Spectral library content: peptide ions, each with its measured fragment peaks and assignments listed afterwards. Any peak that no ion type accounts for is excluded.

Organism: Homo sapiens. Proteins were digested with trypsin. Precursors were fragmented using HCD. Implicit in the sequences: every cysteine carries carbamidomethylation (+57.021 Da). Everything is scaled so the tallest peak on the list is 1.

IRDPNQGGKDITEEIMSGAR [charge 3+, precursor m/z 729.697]
<pre>
add_peak(175.1186, 0.124) y1
add_peak(186.1233, 0.120) int. GK
add_peak(231.0973, 0.054) int. TE
add_peak(253.1655, 0.145) b2-NH3
add_peak(270.1920, 0.117) b2
add_peak(298.6605, 0.036) b5^2
add_peak(303.1770, 0.074) y3
add_peak(360.1396, 0.047) int. TEE
add_peak(385.2188, 0.437) b3
add_peak(390.2090, 0.206) y4
add_peak(483.7587, 0.056) b9^2
add_peak(521.2491, 0.448) y5
add_peak(532.2668, 0.192) b10-H2O^2
add_peak(541.2719, 0.983) b10^2
add_peak(597.8143, 0.233) b11^2
add_peak(634.3339, 0.440) y6
add_peak(639.3337, 0.052) b12-H2O^2
add_peak(648.3392, 0.055) b12^2
add_peak(696.3786, 0.066) a6
add_peak(724.0275, 0.276) precursor-NH3^3
add_peak(724.3685, 0.402) b6
add_peak(763.3754, 0.523) y7
add_peak(810.4162, 0.063) a8
add_peak(838.4152, 0.314) b8
add_peak(892.4178, 0.584) y8
add_peak(901.9373, 0.141) y17^2
add_peak(966.5104, 0.097) b9
add_peak(993.4653, 1.000) y9
add_peak(1064.5134, 0.034) b10-NH3
add_peak(1081.5374, 0.171) b10
add_peak(1106.5498, 0.295) y10
add_peak(1221.5765, 0.380) y11
add_peak(1463.7108, 0.043) y14
</pre>
Probability correct: 99%

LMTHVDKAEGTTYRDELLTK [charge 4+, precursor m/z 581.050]
<pre>
add_peak(110.0712, 0.358) immonium H
add_peak(129.1022, 0.805) y1-H2O
add_peak(130.0862, 0.397) y1-NH3
add_peak(147.1127, 0.646) y1
add_peak(217.1368, 1.000) a2
add_peak(230.1497, 0.150) y2-H2O
add_peak(237.1346, 0.137) int. HV
add_peak(239.1138, 0.552) int. TH
add_peak(245.1318, 0.250) b2
add_peak(248.1605, 0.603) y2
add_peak(338.1822, 0.207) int. THV
add_peak(361.2448, 0.109) y3
add_peak(370.1544, 0.159) int. MTH
add_peak(453.2091, 0.115) int. THVD
add_peak(483.2380, 0.073) b4
add_peak(494.7575, 0.141) y17^4
add_peak(495.0082, 0.138) y17^4 M+1
add_peak(520.0191, 0.288) y18^4
add_peak(520.2697, 0.150) y18^4 M+1
add_peak(576.5477, 0.111) precursor-H2O^4
add_peak(576.7986, 0.113) precursor-NH3^4
add_peak(648.8431, 0.460) y11^2
add_peak(659.3407, 0.629) y17^3
add_peak(693.0227, 0.911) y18^3
add_peak(713.3638, 0.379) y12^2
add_peak(736.7031, 0.620) y19^3
add_peak(748.8827, 0.364) y13^2
add_peak(812.9305, 0.189) y14^2
add_peak(870.4440, 0.449) y15^2
add_peak(919.9777, 0.529) y16^2
add_peak(924.4330, 0.285) b16^2
add_peak(980.9745, 0.285) b17^2
add_peak(1037.5179, 0.065) b18^2
add_peak(1296.6820, 0.068) y11
</pre>
Probability correct: 99%

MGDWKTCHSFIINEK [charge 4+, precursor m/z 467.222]
<pre>
add_peak(110.0712, 0.547) immonium H
add_peak(120.0807, 0.836) immonium F
add_peak(129.1021, 1.000) y1-H2O
add_peak(147.1127, 0.348) y1
add_peak(159.0915, 0.589) immonium W
add_peak(258.1443, 0.146) y2-H2O
add_peak(276.1553, 0.122) y2
add_peak(373.1709, 0.099) y3-NH3
add_peak(390.1987, 0.259) y3
add_peak(494.2672, 0.066) y8^2
add_peak(503.2810, 0.290) y4
add_peak(578.9474, 0.067) y14^3
add_peak(616.3640, 0.196) y5
add_peak(624.8070, 0.109) y10^2
add_peak(763.4352, 0.104) y6
add_peak(850.4641, 0.131) y7
</pre>
Probability correct: 99%